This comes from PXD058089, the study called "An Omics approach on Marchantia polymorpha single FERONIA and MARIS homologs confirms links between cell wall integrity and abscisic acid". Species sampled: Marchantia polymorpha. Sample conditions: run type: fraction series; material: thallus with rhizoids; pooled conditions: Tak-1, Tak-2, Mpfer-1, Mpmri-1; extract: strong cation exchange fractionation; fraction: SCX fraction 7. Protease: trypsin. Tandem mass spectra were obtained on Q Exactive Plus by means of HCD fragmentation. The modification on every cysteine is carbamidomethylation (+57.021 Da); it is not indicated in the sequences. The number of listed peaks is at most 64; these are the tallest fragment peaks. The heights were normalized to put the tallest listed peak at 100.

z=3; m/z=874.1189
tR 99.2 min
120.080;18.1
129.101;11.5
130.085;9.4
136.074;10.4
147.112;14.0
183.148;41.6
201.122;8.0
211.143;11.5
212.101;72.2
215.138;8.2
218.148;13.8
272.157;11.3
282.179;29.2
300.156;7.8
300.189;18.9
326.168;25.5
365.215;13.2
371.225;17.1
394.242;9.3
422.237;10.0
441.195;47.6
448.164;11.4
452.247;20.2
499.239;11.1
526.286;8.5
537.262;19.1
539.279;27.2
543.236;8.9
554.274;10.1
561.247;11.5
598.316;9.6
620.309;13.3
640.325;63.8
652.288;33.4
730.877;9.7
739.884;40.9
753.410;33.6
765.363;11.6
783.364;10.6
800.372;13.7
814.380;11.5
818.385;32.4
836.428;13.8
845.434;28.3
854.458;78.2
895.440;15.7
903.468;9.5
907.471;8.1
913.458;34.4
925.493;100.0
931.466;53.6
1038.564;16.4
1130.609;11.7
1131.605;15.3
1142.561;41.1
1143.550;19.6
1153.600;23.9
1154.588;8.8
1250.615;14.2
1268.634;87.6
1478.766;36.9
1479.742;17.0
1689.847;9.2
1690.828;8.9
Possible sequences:
1) VSLASGTSDIPNPIDDLATLTSSFAK, confident, 99%
Modified residues: none
Matched intensity: 85%
Cleavages seen: 17 of 25
Taxon: Marchantia polymorpha
Ions assigned: 120.080 imm(F), 129.101 y1-H2O, 130.085 y1-NH3, 147.112 y1, 183.148 IP-CO internal, 201.122 y2-NH3, 211.143 IP internal, 212.101 PN internal, 215.138 TL internal, 218.148 y2, 272.157 SLA internal, 282.179 b3-H2O, 300.189 b3, 326.168 DIP internal, 365.215 y3, 371.225 b4, 422.237 IPNP internal, 441.195 PIDD internal, 452.247 y4, 537.262 PNPID internal, 539.279 y5, 554.274 PIDDL internal, 598.316 b7-H2O, 640.325 y6, 652.288 PNPIDD internal, 730.877 y14-H2O 2+, 739.884 y14 2+, 753.410 y7, 800.372 b9-H2O, 818.385 b9, 836.428 y16-H2O 2+, 845.434 y16 2+, 854.458 y8, 903.468 a10, 907.471 y9-H2O, 913.458 b10-H2O, 925.493 y9, 931.466 b10, 1038.564 y10, 1142.561 b12, 1153.600 y11, 1250.615 y12-H2O, 1268.634 y12, 1478.766 y14, 1689.847 y16